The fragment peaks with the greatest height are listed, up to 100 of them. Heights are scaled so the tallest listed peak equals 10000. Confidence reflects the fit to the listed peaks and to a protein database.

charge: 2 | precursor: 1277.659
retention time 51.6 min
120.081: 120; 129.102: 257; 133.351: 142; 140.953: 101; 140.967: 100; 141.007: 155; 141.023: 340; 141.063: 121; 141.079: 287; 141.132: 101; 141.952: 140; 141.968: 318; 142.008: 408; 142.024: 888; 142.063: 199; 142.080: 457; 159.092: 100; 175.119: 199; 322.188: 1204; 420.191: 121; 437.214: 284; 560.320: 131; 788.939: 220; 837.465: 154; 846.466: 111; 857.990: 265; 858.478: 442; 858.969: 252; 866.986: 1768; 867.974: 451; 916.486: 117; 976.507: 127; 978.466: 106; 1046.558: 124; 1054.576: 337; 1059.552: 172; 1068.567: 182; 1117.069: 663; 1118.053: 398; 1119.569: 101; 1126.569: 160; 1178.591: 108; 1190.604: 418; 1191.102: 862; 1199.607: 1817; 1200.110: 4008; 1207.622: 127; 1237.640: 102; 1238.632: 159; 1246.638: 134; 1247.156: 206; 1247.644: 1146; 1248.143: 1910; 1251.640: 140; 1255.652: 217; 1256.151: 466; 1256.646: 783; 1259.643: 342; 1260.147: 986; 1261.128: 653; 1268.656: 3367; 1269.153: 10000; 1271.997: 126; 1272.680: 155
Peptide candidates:
1. MWEFLDRFINITAPNIRDFR, good
Modifications: none
Theoretical neutral mass: 2553.2951 Da
Explained intensity: 51%
Cleavages seen: 6 of 19
Species: Akkermansia muciniphila
Measured neutral mass: 2553.303 Da
Fragment matches: 120.081 is imm. F, 159.092 is imm. W, 175.119 is y1, 322.188 is y2, 420.191 is y3-NH3, 437.214 is y3, 788.939 is y13++, 857.990 is y14-H2O++, 858.478 is y14-NH3++, 866.986 is y14++, 1054.576 is y17++, 1059.552 is b17++, 1117.069 is b18++, 1190.604 is b19++, 1191.102 is b19++ iso1, 1268.656 is precursor-H2O++, 1269.153 is precursor-NH3++

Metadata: The sample originates from Akkermansia muciniphila ATCC BAA-835. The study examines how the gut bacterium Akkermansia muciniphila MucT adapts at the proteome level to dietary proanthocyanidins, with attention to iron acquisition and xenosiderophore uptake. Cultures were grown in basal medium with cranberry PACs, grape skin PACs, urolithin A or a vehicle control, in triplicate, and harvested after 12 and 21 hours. Recorded for this sample: strain: MucT (ATCC BAA-835); material: cells; medium: basal medium; treatment: vehicle control; time: 21 h. Protein cleavage by trypsin. MS/MS on Orbitrap Exploris 480, fragmentation by HCD.